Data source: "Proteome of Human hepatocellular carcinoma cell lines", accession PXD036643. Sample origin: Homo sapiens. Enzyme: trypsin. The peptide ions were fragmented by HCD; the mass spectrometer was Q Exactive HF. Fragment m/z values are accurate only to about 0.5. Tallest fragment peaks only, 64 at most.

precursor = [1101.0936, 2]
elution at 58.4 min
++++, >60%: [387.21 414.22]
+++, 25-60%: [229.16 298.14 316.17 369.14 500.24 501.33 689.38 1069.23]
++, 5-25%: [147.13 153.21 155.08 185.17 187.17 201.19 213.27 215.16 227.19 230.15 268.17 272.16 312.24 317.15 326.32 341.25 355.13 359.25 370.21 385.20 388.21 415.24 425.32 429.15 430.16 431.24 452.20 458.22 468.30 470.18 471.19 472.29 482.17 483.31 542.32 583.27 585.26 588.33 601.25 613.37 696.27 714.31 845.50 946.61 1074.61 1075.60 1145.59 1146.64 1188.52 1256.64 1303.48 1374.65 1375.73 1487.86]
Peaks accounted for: 147.13 y1, 414.22 y4, 501.33 y5, 588.33 y6, 689.38 y7, 845.50 y9, 946.61 y10, 1074.61 y12, 1145.59 y13, 1374.65 y15, 1487.86 y16, 215.16 b2, 312.24 b3, 601.25 b6, 714.31 b7, 500.24 y11-H2O++, 1256.64 y14-NH3, 425.32 b4-H2O, 583.27 b6-H2O, 696.27 b7-H2O, 187.17 a2, 1075.60 y12 isotope, 1146.64 y13 isotope, 1375.73 y15 isotope
Top candidate: TIPMSAIITQAGATGVTSSPGIK
Chance of being right: 99%
Mods: none; Explained intensity: 43%; Cleavages seen: 14 of 22; Organism: Homo sapiens; Order not fixed by the main ion series: T1-I2, M4-A6, T9-Q10, G12-A13, G15-V16, P20-I22